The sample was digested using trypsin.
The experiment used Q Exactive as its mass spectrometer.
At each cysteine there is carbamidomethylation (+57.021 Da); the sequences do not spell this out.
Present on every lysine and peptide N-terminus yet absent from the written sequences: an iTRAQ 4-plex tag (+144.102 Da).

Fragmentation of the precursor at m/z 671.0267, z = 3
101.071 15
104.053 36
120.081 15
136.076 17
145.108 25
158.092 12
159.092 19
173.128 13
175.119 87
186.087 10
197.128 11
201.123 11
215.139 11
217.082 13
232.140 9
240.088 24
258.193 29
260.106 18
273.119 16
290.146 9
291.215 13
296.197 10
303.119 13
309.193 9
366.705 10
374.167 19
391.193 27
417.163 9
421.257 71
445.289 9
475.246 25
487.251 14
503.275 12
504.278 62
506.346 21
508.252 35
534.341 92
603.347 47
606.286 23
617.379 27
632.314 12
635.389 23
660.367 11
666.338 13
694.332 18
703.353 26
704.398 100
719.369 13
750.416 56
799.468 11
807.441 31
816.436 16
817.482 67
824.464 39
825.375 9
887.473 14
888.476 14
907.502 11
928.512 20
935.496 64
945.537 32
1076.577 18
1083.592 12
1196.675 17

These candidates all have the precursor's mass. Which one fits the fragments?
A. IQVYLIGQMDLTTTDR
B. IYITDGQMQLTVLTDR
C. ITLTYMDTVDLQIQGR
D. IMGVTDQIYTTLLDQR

Result: B, IYITDGQMQLTVLTDR.

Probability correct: 0.99
Explained peaks:
175.12	y(1)
290.15	y(2)
391.19	y(3)
504.28	y(4)
603.35	y(5)
704.40	y(6)
817.48	y(7)
945.54	y(8)
1076.58	y(9)
258.19	b(1)
421.26	b(2)
534.34	b(3)
635.39	b(4)
750.42	b(5)
807.44	b(6)
935.50	b(7)
158.09	y(1)-NH3
273.12	y(2)-NH3
374.17	y(3)-NH3
487.25	y(4)-NH3
799.47	y(7)-H2O
928.51	y(8)-NH3
617.38	b(4)-H2O
506.35	a(3)
907.50	a(7)
173.13	internal-TV-CO
186.09	internal-GQ
197.13	internal-IT-H2O
201.12	internal-TV
215.14	internal-IT
217.08	internal-TD
260.11	internal-QM
101.07	Imm-Q
104.05	Imm-M
136.08	Imm-Y
145.11	whole tag